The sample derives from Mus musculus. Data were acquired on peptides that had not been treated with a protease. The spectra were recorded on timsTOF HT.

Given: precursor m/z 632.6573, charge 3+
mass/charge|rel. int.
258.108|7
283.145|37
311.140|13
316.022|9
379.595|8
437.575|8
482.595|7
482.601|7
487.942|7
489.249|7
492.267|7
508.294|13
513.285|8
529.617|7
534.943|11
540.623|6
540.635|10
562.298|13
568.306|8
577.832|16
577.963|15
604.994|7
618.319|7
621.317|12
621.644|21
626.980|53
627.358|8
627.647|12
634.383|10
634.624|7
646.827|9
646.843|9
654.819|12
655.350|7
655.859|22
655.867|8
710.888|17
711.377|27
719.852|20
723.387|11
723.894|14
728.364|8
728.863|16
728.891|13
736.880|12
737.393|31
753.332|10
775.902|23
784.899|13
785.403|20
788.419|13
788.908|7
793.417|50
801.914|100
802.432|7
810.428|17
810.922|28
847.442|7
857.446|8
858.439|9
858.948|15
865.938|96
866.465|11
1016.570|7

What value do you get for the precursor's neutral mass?
1894.950 Da, i.e. (m/z − 1.00728) × 3.

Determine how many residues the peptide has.
Residue count: 15.

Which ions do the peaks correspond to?
736.880 y12^2, 793.417 y13^2, 311.140 b2, 508.294 b8^2, 627.358 b10^2, 655.859 b11^2, 737.393 b12^2, 801.914 b13^2, 865.938 b14^2, 728.364 y12-NH3^2, 784.899 y13-NH3^2, 858.439 y14-NH3^2, 568.306 b9-NH3^2, 646.843 b11-H2O^2, 728.891 b12-NH3^2, 283.145 a2, 626.980 precursor-NH3^3, 258.108 internal-EQ, 785.403 y13-NH3^2+i

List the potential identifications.
YFIGLKRHHTGYEQF
Reliability: 0.99

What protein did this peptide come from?
Lysosome-associated membrane glycoprotein 2 (Lamp2, P17047), residues 401 to 415.